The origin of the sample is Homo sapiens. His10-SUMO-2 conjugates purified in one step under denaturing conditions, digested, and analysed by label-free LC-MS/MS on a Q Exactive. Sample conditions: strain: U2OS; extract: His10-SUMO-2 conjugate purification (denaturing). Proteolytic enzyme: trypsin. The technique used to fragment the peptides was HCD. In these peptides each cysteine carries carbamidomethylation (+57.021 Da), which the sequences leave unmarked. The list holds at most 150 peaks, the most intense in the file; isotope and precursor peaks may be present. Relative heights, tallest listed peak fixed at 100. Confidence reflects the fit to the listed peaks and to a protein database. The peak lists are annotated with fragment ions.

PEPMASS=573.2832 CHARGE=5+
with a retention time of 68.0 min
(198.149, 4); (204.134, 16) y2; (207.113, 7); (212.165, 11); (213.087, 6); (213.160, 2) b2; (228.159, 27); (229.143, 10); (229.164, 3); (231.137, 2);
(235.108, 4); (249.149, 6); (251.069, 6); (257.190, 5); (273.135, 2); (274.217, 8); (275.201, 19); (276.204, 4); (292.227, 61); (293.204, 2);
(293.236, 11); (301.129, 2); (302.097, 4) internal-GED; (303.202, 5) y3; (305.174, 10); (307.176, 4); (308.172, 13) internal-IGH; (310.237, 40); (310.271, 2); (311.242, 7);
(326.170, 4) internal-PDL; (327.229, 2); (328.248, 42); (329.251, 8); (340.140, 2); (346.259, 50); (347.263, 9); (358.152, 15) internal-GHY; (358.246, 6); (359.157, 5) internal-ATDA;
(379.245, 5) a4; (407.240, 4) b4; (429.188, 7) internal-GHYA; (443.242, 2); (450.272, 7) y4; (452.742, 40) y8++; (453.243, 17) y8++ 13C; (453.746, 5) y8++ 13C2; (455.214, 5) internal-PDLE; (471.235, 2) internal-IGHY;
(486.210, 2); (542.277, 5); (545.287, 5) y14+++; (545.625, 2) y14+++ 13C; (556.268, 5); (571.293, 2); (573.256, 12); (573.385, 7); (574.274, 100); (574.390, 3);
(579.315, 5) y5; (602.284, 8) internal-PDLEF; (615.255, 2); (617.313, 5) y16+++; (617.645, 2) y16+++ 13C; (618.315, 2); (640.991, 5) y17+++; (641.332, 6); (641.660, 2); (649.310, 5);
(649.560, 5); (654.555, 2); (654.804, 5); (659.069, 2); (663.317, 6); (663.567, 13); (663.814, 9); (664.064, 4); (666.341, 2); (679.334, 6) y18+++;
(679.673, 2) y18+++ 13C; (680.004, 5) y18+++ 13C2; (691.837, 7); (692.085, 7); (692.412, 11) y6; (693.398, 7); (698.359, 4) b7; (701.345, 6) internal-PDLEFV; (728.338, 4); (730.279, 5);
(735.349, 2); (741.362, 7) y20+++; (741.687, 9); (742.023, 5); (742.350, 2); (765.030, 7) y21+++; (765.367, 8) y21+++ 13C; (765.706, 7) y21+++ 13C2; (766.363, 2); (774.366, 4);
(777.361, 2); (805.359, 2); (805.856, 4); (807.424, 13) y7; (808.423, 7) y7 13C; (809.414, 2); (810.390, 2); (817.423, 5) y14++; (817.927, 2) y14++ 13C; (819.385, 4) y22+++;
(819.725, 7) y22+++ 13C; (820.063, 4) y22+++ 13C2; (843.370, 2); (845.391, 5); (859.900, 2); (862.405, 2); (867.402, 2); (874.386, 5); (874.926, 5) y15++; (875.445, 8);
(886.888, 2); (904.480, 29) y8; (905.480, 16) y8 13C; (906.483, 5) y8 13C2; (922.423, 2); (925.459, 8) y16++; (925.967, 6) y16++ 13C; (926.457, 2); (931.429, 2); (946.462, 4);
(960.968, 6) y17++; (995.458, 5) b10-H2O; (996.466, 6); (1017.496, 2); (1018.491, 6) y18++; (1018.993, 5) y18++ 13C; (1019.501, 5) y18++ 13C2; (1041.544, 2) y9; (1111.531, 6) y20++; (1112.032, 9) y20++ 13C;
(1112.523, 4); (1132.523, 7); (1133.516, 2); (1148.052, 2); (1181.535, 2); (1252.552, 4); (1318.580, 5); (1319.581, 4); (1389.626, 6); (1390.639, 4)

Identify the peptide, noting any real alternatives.
#1 VIGHYAGEDATDAFRAFHPDLEFVGK - firm, 99%

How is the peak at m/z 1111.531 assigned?
At m/z 1111.531 the ion is y20++, which denotes the last 20 residues (GEDATDAFRAFHPDLEFVGK), charge 2+.

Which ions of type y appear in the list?
y2, y3, y4, y5, y6, y7, y8, y9, y14, y15, y16, y17, y18, y20, y21 and y22.